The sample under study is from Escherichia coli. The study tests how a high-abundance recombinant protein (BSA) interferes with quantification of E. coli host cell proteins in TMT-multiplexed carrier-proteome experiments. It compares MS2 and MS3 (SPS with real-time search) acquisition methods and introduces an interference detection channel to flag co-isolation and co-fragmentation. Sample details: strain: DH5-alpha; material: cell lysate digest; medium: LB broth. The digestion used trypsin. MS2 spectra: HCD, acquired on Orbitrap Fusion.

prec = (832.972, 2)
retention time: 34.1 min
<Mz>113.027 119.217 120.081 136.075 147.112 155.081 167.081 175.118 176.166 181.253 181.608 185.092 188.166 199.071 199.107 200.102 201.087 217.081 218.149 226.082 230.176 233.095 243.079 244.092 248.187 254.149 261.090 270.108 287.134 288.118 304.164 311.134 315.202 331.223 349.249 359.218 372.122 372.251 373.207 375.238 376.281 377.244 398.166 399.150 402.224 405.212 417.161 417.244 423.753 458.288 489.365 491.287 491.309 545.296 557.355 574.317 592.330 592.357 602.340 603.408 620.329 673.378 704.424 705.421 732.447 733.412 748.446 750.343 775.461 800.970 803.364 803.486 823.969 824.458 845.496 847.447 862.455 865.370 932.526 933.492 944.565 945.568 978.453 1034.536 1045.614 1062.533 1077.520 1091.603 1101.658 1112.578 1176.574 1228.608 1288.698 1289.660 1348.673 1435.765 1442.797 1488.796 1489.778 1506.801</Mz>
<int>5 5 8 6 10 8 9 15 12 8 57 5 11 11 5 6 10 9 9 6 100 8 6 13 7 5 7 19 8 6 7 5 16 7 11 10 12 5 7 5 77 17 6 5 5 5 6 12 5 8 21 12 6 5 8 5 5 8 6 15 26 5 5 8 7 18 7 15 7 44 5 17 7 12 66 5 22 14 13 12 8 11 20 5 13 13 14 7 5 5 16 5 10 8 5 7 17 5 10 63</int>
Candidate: [+229.1629]-FNELEAENIK[+229.1629]
Probability correct: 0.99
Calculated mass: 1663.9187 Da; Explained intensity: 29%; Backbone bonds with an ion: 9 of 9; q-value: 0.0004; Organism: Escherichia coli; Neutral mass: 1663.929 Da; Residues whose order the peaks leave open: none
Peak assignments:
- immonium F, 120.081
- a1, 349.249
- y1, 376.281
- b1, 377.244
- y2, 489.365
- b2, 491.287
- a3, 592.330
- y3, 603.408
- b3, 620.329
- a4, 705.421
- y4, 732.447
- b4, 733.412
- y5, 803.486
- precursor-H2O^2+, 823.969
- precursor-NH3^2+, 824.458
- b5, 862.455
- y6, 932.526
- b6, 933.492
- a7, 1034.536
- y7, 1045.614
- b7, 1062.533
- b8, 1176.574
- y9, 1288.698
- b9, 1289.660